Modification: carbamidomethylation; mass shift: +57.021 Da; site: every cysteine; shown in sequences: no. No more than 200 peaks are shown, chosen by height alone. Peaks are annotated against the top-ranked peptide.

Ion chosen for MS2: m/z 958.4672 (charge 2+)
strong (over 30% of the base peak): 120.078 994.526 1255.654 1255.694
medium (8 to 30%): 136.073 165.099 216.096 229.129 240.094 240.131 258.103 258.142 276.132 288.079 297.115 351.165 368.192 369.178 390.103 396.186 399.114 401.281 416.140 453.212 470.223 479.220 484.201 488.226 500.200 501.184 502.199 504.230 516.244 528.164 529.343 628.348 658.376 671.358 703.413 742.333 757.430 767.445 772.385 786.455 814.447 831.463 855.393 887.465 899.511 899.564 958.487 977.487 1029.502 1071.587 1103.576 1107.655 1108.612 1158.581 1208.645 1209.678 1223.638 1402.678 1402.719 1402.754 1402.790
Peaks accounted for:
y3 +LLR	401.28
y4 +Q	529.34
y5 +E	658.38
y8²⁺ +DEE	516.24
y11 +EEL	1402.68
b7	772.39
Shortlist: {"EAVLTEELDEEEQLLR": "fairly confident, 90%"}
Elemental formula: C81H134N20O33
Share of listed intensity explained: 7%
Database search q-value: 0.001
Source protein: Deubiquitinase OTUD6B (OTUD6B, Q8N6M0)
Position in protein: 2-17
Taxon: Homo sapiens
Precursor neutral mass: 1914.920 Da

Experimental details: Sample origin: Homo sapiens. For digestion, trypsin was used. MS/MS acquired on TripleTOF 5600.